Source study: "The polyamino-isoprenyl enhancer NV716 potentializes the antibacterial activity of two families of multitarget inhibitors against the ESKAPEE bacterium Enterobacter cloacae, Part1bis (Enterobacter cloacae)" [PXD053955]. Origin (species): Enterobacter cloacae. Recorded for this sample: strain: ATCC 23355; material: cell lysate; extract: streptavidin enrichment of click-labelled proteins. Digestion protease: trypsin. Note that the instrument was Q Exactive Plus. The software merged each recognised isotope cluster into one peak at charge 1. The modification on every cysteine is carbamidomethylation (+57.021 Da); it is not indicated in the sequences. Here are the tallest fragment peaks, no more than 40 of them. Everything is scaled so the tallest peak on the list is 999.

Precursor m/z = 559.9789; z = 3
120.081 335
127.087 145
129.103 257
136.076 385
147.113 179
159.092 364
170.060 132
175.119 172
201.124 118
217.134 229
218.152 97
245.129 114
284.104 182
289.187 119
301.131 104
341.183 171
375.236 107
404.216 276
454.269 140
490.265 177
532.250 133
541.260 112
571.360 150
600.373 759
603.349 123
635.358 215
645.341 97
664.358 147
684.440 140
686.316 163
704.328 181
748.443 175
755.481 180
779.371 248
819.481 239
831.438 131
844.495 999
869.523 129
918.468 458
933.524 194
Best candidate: K[Carbamyl]GSIEYIPFPDKLK
Est. probability: 0.40
Measured neutral mass: 1676.915 Da
Fragment ions: 120.081 [imm(F)], 129.103 [y1-H2O], 136.076 [imm(Y)], 147.113 [y1], 341.183 [internal-PDK], 454.269 [internal-PDKL], 541.260 [b5-NH3], 600.373 [y5], 704.328 [b6-NH3], 844.495 [y7]